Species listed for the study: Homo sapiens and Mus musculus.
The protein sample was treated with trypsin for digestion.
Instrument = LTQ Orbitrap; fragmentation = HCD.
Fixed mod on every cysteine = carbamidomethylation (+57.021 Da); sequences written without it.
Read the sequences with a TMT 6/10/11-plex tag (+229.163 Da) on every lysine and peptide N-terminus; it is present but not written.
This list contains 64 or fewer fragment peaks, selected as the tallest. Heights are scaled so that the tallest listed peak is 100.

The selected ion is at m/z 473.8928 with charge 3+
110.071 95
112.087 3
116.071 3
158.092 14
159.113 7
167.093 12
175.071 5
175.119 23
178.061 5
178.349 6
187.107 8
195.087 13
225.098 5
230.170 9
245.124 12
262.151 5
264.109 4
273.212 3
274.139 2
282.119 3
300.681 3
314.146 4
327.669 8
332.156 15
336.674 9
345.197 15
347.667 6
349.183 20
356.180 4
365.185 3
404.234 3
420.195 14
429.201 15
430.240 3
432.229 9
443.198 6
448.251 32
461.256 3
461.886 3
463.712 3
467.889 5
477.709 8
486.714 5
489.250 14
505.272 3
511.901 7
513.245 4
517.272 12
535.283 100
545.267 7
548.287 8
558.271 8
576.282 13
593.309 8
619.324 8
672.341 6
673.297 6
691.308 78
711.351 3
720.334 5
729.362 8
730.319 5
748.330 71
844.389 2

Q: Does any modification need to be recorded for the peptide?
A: None to report.

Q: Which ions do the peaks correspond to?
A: imm. H (110.071); imm. R-NH3 (112.087); y1-NH3+ (158.092); int(SV-CO) (159.113); int(GH-CO) (167.093); int(SS) (175.071); y1+ (175.119); int(SV) (187.107); int(GH) (195.087); int(HS) (225.098); tag ion (230.170); y2-NH3+ (245.124); y2+ (262.151); int(GHS-H2O) (264.109); int(SVS) (274.139); int(GHS) (282.119); y6-H2O++ (327.669); y3-NH3+ (332.156); y6++ (336.674); b1+ (345.197); y3+ (349.183); y7-H2O++ (356.180); y7++ (365.185); a2+ (404.234); y4-H2O+ (430.240); b2+ (432.229); b7++ (443.198); y4+ (448.251); a3+ (461.256); parent-H2O+++ (467.889); b8-H2O++ (477.709); b8++ (486.714); b3+ (489.250); y5-H2O+ (517.272); y5+ (535.283); a4+ (548.287); b4-H2O+ (558.271); b4+ (576.282); y6+ (672.341); b5-H2O+ (673.297); b5+ (691.308); y7-H2O+ (711.351); a6+ (720.334); y7+ (729.362); b6-H2O+ (730.319); b6+ (748.330); y8+ (844.389)

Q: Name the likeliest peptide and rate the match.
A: DSGSDGHSVSSR
Estimated confidence: 99%
Other contenders: none

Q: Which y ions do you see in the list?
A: y1, y2, y3, y4, y5, y6, y7 and y8.